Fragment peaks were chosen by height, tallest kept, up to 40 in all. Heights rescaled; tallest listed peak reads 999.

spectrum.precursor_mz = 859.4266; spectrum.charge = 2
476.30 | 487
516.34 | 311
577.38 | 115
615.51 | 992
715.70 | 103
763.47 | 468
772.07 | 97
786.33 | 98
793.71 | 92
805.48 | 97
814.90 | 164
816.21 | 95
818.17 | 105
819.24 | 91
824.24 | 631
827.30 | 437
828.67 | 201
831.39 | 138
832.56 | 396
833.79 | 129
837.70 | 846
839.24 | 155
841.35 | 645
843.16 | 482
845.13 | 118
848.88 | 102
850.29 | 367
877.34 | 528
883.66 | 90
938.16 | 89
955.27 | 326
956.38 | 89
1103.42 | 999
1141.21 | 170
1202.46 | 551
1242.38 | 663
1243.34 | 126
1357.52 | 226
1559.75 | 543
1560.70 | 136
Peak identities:
m/z 516.34: y4
m/z 615.51: y5 +V
m/z 841.35: y7 +PE
m/z 955.27: y8 +N
m/z 1141.21: y10 +GE
m/z 1242.38: y11 +T
m/z 1357.52: y12 +D
m/z 476.30: b2 +[+229.1629]-MD
m/z 577.38: b3 +T
m/z 763.47: b5 +GE
m/z 877.34: b6 +N
m/z 1103.42: b8 +PE
m/z 1202.46: b9 +V
m/z 850.29: precursor-H2O^2
m/z 1243.34: y11+i
What it could be:
- [+229.1629]-MDTGENPEVPFPR [0.99]
Mods: a TMT 6/10/11-plex tag on the N-terminus | Chemical formula: C72[13C]4H117N18[15N]O24S | Calculated monoisotopic mass: 1716.8344 Da | Precursor mass error: +2.5 ppm | Explained intensity: 56% | Bonds covered: 7 of 12 | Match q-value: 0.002 | Order taken from the database: G4-E5, P7-E8, P10-R13

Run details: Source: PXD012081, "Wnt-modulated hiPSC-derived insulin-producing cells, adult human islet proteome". Source organism: Homo sapiens. Sample conditions: run type: fraction series; material: hiPSC-derived pancreatic endocrine cells and adult pancreatic islets (mixed in TMT pool); extract: basic pH reversed-phase peptide fraction. Peptides were generated by digestion with trypsin. Recorded with CID fragmentation (instrument: Orbitrap Fusion). The fragment scans are low resolution (about ±0.5 m/z).